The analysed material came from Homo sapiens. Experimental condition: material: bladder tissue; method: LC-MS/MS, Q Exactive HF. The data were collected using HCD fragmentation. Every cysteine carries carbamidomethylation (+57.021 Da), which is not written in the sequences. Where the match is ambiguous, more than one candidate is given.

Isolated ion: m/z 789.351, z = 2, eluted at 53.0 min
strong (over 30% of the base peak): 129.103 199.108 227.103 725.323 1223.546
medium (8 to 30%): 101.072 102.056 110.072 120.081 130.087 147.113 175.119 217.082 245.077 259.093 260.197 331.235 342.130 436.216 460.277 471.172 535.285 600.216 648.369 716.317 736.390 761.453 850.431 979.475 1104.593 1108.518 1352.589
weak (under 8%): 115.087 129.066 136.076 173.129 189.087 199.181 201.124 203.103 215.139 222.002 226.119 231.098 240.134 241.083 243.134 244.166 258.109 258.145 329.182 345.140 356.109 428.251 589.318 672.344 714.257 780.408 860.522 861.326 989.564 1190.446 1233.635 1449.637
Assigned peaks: 725.323 y12++ | 1223.546 y10 | 227.103 int PE | 129.103 y1-H2O | 199.108 int PE-CO | 342.130 int PED | 147.113 y1 | 1352.589 y11 | 850.431 y7 | 979.475 y8 | 102.056 imm(E) | 101.072 a2 | 120.081 imm(F) | 130.087 y1-NH3 | 716.317 y12-H2O++ | 260.197 y2 | 1108.518 y9 | 460.277 y4 | 331.235 y3 | 471.172 int PEDE | 217.082 int ED-CO | 736.390 y6 | 245.077 int ED | 259.093 int EE | 600.216 int PEDEE | 589.318 y5 | 241.083 int EE-H2O | 226.119 b3 | 129.066 b2 | 231.098 int EE-CO | 714.257 int PEDEEN | 1449.637 y12
What it could be:
1. GAPEDEENFEEAIK [0.99]
Calculated monoisotopic mass: 1576.6893 Da
Explained intensity: 71%
Backbone bonds with an ion: 12 of 13
Protein: NEDD8-activating enzyme E1 regulatory subunit (NAE1, Q13564)
Residues: 257-270
Observed mass: 1576.687 Da
Residues whose order the peaks leave open: G1-A2